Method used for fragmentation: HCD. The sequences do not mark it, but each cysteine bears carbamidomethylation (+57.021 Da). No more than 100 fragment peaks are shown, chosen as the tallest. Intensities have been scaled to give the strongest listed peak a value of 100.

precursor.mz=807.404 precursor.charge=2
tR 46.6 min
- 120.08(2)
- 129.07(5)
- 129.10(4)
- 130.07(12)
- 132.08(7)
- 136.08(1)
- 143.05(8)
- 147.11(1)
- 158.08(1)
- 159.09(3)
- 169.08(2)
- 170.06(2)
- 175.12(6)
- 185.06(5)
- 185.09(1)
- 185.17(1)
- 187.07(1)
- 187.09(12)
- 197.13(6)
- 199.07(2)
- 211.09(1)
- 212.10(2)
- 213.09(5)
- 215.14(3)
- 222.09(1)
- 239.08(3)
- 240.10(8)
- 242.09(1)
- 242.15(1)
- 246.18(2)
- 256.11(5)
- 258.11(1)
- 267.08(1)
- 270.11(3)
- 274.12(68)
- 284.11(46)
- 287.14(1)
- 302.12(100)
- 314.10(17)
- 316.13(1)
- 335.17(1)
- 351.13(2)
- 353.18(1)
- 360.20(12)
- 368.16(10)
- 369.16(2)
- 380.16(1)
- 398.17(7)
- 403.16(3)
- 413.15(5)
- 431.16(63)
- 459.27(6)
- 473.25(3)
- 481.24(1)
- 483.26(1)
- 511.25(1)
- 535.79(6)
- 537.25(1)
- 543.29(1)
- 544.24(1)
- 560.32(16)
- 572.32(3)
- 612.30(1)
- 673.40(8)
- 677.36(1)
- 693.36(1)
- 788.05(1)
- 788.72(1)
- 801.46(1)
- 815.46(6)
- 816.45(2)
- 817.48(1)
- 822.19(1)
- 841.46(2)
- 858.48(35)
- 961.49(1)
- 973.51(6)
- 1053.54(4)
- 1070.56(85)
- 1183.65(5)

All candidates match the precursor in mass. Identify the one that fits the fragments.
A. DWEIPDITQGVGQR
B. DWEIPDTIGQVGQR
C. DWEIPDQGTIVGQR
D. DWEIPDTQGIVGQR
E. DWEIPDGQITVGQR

DWEIPDGQITVGQR, option E. How many b and y ions does each candidate match? 11 for A, 11 for B, 12 for C, 11 for D and 14 for E.

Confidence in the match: very high
Peaks accounted for:
159.09  imm(W)
175.12  y1
185.09  int(PD-CO)
197.13  int(IT-H2O)
213.09  int(PD)
215.14  int(IT)
242.15  int(QI)
270.11  int(PDG)
274.12  a2
284.11  b2-H2O
302.12  b2
316.13  int(WE)
360.20  y3
398.17  int(PDGQ)
403.16  a3
413.15  b3-H2O
431.16  b3
459.27  y4
511.25  int(PDGQI)
535.79  y10++
543.29  y5-NH3
544.24  b4
560.32  y5
673.40  y6
801.46  y7
841.46  y8-NH3
858.48  y8
973.51  y9
1053.54  y10-NH3
1070.56  y10
1183.65  y11